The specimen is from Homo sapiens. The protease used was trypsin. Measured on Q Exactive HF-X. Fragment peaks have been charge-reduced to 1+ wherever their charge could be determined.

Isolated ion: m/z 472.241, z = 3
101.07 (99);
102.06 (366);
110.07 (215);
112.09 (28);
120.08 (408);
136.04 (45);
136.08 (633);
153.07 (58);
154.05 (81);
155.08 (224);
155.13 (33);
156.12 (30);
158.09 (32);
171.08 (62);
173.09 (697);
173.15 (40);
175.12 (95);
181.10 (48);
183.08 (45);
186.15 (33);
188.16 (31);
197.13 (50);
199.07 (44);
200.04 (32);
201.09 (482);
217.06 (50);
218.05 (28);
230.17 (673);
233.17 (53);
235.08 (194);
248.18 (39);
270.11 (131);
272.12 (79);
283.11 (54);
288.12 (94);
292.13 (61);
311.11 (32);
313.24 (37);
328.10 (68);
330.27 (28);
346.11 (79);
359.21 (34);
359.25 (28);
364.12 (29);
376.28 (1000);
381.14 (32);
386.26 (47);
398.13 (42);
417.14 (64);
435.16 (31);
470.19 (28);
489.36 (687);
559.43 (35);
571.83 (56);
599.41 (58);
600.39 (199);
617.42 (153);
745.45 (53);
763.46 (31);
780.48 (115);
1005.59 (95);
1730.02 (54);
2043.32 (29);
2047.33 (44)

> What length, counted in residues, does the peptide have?
A total of 10 residues.

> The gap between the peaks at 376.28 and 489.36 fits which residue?
The distance between the peaks is 113.08, which fits the residue mass of leucine or isoleucine (L/I), 113.08.

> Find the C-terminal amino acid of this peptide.
That is lysine (K).

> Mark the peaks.
y1 +K(tmt) at 376.28, y2 +I at 489.36, y3 +Q at 617.42, y4 +Y at 780.48, b2 +AE at 201.09, b3 +A at 272.12, y1-NH3 at 359.25, y3-H2O at 599.41, y3-NH3 at 600.39, y4-NH3 at 763.46, b2-H2O at 183.08, b5-H2O at 470.19, a2 at 173.09, internal SM(ox)-H2O at 217.06, internal SM(ox) at 235.08, internal AES-H2O at 270.11, internal AES at 288.12, internal YQ at 292.13, internal ESM(ox)-H2O at 346.11, internal ESM(ox) at 364.12, internal AESM(ox) at 435.16, immonium Q at 101.07, immonium E at 102.06, immonium Y at 136.08, whole tag at 230.17

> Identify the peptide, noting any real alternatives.
1. AEAESM(ox)YQIK(tmt) (confidence 99%)

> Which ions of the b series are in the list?
b2 and b3.

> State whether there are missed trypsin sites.
The peptide contains none.

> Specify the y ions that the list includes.
y1, y2, y3 and y4.